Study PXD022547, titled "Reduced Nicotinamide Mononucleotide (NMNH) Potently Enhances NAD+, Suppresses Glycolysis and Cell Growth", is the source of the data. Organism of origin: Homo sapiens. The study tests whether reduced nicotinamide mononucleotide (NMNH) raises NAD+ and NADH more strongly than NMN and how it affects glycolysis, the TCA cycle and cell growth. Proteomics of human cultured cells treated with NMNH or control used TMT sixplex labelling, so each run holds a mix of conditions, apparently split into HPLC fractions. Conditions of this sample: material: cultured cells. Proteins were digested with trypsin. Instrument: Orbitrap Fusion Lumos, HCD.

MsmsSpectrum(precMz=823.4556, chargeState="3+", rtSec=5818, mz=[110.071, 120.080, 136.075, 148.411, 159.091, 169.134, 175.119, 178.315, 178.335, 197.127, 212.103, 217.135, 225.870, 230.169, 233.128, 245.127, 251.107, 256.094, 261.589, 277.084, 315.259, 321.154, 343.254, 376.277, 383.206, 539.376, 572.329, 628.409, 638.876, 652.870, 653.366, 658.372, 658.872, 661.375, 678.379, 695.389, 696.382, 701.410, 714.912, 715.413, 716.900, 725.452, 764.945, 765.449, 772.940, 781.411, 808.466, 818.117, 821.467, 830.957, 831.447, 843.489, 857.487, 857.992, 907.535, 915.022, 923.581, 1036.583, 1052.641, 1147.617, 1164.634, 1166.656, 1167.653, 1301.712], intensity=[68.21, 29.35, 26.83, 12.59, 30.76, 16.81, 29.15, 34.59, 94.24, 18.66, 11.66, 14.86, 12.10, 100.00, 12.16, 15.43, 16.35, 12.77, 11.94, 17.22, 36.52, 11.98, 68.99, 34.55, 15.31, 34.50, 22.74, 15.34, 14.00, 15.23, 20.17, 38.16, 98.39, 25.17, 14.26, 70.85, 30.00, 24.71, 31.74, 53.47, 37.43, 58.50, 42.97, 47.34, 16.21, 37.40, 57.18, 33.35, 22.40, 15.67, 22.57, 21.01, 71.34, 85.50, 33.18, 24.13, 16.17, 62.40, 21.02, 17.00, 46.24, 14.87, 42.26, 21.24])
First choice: (+229.16)-LPVWVVEDHQEVLPFIYR
Confidence in the match: very strong
Also possible: none
Modified residues: a TMT 6/10/11-plex tag on the N-terminus
Elemental formula: C116[13C]4H179N26[15N]O29
Theoretical neutral mass: 2467.3467 Da
Backbone bonds with an ion: 12 of 17
From protein: UPF0489 protein C5orf22 (C5orf22, Q49AR2)
Location: 17-34
Neutral mass: 2467.345 Da
Order not fixed by the main ion series: P2-V3, P14-Y17
Fragment matches:
mz,ion
230.169,tag ion
695.389,y5
343.254,b1
110.071,immonium H
1036.583,y8
725.452,b4
808.466,y6
1164.634,y9
1167.653,b8
716.900,b10^2
781.411,b11^2
315.259,a1
539.376,b3
907.535,y7
159.091,immonium W
120.080,immonium F
175.119,y1
136.075,immonium Y
1301.712,y10
1052.641,b7
653.366,b9^2 M+1
197.127,int PV
1147.617,b17^2
169.134,int PV-CO
923.581,b6
830.957,b12^2
245.127,int PF
383.206,int PVW
652.870,b9^2
217.135,int PF-CO
321.154,y2-NH3